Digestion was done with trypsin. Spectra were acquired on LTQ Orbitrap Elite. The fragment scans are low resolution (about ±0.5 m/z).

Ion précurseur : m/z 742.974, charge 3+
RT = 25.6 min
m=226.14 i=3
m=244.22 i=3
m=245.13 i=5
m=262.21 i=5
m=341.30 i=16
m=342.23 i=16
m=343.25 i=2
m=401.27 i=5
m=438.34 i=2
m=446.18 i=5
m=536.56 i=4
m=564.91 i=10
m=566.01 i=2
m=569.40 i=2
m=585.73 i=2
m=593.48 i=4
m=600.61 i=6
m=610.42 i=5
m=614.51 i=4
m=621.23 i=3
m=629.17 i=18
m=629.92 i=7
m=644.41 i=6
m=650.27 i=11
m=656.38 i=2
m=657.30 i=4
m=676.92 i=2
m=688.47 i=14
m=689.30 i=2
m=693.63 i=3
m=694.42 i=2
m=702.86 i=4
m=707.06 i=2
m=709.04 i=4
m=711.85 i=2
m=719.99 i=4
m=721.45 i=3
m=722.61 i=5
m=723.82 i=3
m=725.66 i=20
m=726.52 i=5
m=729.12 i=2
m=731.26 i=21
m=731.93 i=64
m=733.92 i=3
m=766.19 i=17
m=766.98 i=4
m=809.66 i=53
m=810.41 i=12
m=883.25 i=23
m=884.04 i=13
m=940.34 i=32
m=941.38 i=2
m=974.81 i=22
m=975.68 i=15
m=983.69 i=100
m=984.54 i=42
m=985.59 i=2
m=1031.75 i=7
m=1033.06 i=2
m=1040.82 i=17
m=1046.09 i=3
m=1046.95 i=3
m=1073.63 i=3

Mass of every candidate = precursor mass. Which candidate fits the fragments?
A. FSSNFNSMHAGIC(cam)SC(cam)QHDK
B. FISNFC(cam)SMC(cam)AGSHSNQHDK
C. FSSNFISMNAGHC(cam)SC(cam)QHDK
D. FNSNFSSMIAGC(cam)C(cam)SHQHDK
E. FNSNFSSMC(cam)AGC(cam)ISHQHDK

Candidate D: FNSNFSSMIAGC(cam)C(cam)SHQHDK.

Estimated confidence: secure, 99%
Peak annotations: b4-NH3 at 446.18, y9 2+ at 564.91, b5 at 610.42, y13 2+ or b7-H2O at 766.19, y14 2+ at 809.66, y15 2+ at 883.25, y16 2+ at 940.34, y17 2+ or b17 2+ at 983.69, b18 2+ or y18 2+ at 1040.82